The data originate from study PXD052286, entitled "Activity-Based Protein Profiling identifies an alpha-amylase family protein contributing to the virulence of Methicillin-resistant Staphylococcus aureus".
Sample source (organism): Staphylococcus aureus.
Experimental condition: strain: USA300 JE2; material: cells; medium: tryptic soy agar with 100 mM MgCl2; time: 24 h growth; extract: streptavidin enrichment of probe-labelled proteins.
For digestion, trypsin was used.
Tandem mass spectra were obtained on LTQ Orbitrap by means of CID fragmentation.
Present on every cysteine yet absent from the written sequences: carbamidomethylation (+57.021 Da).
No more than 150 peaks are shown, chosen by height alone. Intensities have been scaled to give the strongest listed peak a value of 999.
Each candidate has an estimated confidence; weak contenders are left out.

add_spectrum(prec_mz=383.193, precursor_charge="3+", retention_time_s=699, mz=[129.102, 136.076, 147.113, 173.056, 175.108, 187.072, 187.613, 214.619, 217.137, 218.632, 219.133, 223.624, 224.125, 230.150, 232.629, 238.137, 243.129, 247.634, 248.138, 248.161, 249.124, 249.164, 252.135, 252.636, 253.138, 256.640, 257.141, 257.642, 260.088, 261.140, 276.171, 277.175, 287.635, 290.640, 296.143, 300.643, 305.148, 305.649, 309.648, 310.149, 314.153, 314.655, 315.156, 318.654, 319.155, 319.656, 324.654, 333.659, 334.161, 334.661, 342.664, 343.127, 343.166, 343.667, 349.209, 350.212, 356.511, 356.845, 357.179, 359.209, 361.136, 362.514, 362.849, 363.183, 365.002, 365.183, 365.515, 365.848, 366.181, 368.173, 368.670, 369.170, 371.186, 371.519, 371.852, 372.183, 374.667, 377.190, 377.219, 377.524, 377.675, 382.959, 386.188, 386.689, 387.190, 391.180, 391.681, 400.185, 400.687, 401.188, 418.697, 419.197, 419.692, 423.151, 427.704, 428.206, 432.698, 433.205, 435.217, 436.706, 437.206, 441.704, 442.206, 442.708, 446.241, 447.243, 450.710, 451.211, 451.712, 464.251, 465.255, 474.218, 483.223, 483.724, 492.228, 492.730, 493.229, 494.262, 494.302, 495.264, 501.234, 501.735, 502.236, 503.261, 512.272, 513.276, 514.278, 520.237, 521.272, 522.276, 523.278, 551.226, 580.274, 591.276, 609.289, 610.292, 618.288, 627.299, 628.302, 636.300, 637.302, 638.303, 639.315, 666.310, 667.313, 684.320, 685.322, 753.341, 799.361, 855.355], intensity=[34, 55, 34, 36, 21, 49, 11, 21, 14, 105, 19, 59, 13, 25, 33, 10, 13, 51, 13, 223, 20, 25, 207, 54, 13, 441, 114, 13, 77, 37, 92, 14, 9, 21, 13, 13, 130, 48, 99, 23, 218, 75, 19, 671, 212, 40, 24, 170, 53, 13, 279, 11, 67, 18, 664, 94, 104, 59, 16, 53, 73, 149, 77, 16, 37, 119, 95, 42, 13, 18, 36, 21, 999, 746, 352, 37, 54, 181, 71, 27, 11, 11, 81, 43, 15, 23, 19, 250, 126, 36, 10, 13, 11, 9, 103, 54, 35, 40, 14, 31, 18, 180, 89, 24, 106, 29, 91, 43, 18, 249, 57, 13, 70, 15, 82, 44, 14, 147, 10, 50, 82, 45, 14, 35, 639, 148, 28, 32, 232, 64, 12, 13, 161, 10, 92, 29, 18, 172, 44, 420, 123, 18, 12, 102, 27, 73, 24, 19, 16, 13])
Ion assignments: 147.113 = y1; 248.161 = y2; 349.209 = y3; 175.108 = y3²⁺; 512.272 = y4; 256.640 = y4²⁺; 627.299 = y5; 314.153 = y5²⁺; 684.320 = y6; 342.664 = y6²⁺; 436.706 = y8²⁺; 276.171 = b2; 377.219 = b3; 464.251 = b4; 232.629 = b4²⁺; 521.272 = b5; 261.140 = b5²⁺; 636.300 = b6; 318.654 = b6²⁺; 799.361 = b7; 400.185 = b7²⁺; 450.710 = b8²⁺; 501.234 = b9²⁺; 129.102 = y1-H2O; 230.150 = y2-H2O; 494.262 = y4-H2O; 247.634 = y4-H2O²⁺; 609.289 = y5-H2O; 305.148 = y5-H2O²⁺; 666.310 = y6-H2O; 333.659 = y6-H2O²⁺; 753.341 = y7-H2O; 359.209 = b3-H2O; 446.241 = b4-H2O; 223.624 = b4-H2O²⁺; 503.261 = b5-H2O; 252.135 = b5-H2O²⁺; 618.288 = b6-H2O; 309.648 = b6-H2O²⁺; 391.180 = b7-H2O²⁺; 441.704 = b8-H2O²⁺; 492.228 = b9-H2O²⁺; 377.190 = parent-H2O³⁺; 173.056 = GD internal; 249.124 = FT internal; 260.088 = SGD internal; 361.136 = TSGD internal; 423.151 = SGDY internal; 136.076 = Y immonium; 224.125 = b4-H2O²⁺ 13C; 248.138 = y4-H2O²⁺ 13C; 249.164 = y2 13C; 252.636 = b5-H2O²⁺ 13C; 253.138 = b5-H2O²⁺ 13C2; 257.141 = y4²⁺ 13C; 257.642 = y4²⁺ 13C2; 277.175 = b2 13C; 305.649 = y5-H2O²⁺ 13C; 310.149 = b6-H2O²⁺ 13C; 314.655 = y5²⁺ 13C; 315.156 = y5²⁺ 13C2; 319.155 = b6²⁺ 13C; 319.656 = b6²⁺ 13C2; 334.161 = y6-H2O²⁺ 13C; 334.661 = y6-H2O²⁺ 13C2; 343.166 = y6²⁺ 13C; 343.667 = y6²⁺ 13C2; 350.212 = y3 13C; 377.524 = parent-H2O³⁺ 13C; 391.681 = b7-H2O²⁺ 13C; 400.687 = b7²⁺ 13C; 401.188 = b7²⁺ 13C2; 437.206 = y8²⁺ 13C; 442.206 = b8-H2O²⁺ 13C; 442.708 = b8-H2O²⁺ 13C2; 447.243 = b4-H2O 13C; 451.211 = b8²⁺ 13C; 451.712 = b8²⁺ 13C2; 465.255 = b4 13C; 492.730 = b9-H2O²⁺ 13C; 493.229 = b9-H2O²⁺ 13C2; 495.264 = y4-H2O 13C; 501.735 = b9²⁺ 13C; 502.236 = b9²⁺ 13C2; 513.276 = y4 13C; 514.278 = y4 13C2; 522.276 = b5 13C; 523.278 = b5 13C2; 610.292 = y5-H2O 13C; 628.302 = y5 13C; 637.302 = b6 13C; 638.303 = b6 13C2; 667.313 = y6-H2O 13C; 685.322 = y6 13C
Top candidate: KFTSGDYTTK (0.99)
Chemical formula: C51H78N12O18
Calculated monoisotopic mass: 1146.5557 Da
Explained intensity: 69%
Bond coverage: 8 of 9
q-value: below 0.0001
Observed mass: 1146.557 Da
Residues whose order the peaks leave open: K1-F2